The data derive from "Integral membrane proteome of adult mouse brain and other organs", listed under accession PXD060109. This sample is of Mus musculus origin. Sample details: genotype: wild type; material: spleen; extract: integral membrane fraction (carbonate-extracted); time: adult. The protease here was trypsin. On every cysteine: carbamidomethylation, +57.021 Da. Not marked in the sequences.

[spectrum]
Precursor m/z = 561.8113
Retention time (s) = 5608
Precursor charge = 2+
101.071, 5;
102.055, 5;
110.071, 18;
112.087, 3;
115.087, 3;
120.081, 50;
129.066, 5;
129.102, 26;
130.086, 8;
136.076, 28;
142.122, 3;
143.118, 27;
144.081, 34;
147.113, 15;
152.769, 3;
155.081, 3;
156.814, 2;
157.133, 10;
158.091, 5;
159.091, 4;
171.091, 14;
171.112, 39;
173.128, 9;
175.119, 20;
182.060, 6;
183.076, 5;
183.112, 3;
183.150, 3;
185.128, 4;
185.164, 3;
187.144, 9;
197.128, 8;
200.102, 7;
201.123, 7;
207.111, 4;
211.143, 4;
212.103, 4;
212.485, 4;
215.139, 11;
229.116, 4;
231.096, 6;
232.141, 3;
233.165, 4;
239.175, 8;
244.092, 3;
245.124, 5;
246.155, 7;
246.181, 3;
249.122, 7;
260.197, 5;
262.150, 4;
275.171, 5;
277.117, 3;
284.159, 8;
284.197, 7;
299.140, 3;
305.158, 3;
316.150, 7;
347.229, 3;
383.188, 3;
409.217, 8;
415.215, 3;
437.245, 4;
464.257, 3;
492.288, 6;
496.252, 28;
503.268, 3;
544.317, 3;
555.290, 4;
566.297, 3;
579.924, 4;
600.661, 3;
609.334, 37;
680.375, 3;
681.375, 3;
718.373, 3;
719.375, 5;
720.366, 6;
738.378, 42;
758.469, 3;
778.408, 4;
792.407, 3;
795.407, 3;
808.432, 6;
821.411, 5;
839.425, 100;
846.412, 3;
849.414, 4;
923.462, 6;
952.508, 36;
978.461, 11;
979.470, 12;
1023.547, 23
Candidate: VAITELSFSR 99%
Molecular formula: C50H83N13O16
Precursor mass error: -0.0 ppm
Share of listed intensity explained: 58%
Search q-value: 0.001
Protein match: Prohibitin-2 (Phb2, O35129)
Taxon: Mus musculus
Peak labels: 102.055 -> imm(E); 112.087 -> imm(R-NH3); 120.081 -> imm(F); 143.118 -> a2; 157.133 -> internal-AI-CO; 158.091 -> y1-NH3; 171.112 -> b2; 173.128 -> internal-LS-CO; 175.119 -> y1; 183.112 -> internal-LS-H2O; 185.128 -> internal-AI; 187.144 -> internal-IT-CO; 197.128 -> internal-IT-H2O; 201.123 -> internal-LS; 215.139 -> internal-IT; 231.096 -> internal-TE; 245.124 -> y2-NH3; 262.150 -> y2; 284.197 -> b3; 409.217 -> y3; 415.215 -> internal-AITE; 496.252 -> y4; 503.268 -> y9-H2O²⁺; 609.334 -> y5; 720.366 -> y6-H2O; 738.378 -> y6; 821.411 -> y7-H2O; 839.425 -> y7; 952.508 -> y8; 1023.547 -> y9